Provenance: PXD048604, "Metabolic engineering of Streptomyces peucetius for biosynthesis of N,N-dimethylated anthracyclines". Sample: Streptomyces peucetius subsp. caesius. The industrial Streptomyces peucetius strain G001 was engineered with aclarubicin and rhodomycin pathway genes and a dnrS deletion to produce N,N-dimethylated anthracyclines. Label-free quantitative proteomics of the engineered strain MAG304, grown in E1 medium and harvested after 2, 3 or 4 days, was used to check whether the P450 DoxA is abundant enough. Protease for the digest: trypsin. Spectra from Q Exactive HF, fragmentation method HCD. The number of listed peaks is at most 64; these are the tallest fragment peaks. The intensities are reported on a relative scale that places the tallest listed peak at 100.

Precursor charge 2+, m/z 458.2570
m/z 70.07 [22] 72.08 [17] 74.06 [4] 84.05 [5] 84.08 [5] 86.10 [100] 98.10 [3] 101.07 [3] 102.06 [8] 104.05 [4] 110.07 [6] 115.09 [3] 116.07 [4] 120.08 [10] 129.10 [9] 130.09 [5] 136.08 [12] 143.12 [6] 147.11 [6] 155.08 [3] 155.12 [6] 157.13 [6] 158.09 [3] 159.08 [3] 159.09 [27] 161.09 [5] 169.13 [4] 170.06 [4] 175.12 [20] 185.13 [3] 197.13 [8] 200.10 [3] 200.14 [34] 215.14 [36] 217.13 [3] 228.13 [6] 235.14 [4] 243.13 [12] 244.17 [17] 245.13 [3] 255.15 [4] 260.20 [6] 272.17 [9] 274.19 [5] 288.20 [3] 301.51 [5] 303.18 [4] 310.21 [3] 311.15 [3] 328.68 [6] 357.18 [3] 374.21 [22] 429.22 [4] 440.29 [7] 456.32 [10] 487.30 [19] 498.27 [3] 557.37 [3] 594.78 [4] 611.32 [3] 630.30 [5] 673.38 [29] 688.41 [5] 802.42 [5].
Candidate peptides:
- LEWLAQR, probability 99%
Modified residues: none
Precursor mass error: +2.2 ppm
Share of listed intensity explained: 52%
Cleavages seen: 6 of 6
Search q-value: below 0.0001
Organism: Streptomyces peucetius
Precursor neutral mass: 914.499 Da
Order taken from the database: none
Fragment annotation: {"86.10": "immonium L/I", "215.14": "a2", "673.38": "y5", "159.09": "immonium W", "374.21": "y3", "175.12": "y1", "487.30": "y4", "243.13": "b2", "102.06": "immonium E", "328.68": "y5-NH3++", "157.13": "internal-LA-CO", "802.42": "y6", "84.05": "immonium E-H2O", "303.18": "y2", "429.22": "b3", "185.13": "internal-LA", "158.09": "y1-NH3", "200.10": "internal-AQ", "101.07": "immonium Q"}